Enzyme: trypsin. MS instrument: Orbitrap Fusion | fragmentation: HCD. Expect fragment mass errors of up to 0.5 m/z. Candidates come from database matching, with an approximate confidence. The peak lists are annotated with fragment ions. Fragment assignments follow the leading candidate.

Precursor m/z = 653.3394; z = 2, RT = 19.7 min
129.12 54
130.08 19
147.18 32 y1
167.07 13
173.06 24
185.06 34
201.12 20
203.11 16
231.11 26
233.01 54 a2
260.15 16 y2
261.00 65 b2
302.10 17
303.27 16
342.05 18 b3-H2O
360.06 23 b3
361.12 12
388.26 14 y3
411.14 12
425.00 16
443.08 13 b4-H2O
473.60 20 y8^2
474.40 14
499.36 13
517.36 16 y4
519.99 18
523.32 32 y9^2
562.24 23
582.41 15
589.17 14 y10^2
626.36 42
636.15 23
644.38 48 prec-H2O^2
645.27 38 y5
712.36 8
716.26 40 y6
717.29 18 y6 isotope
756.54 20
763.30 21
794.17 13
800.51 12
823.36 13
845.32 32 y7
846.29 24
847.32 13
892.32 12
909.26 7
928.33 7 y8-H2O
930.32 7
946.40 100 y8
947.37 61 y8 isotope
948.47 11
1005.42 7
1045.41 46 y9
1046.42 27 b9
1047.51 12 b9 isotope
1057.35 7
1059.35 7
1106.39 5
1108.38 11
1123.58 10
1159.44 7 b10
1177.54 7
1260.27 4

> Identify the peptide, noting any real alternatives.
EMVTEAQEKLK (99%)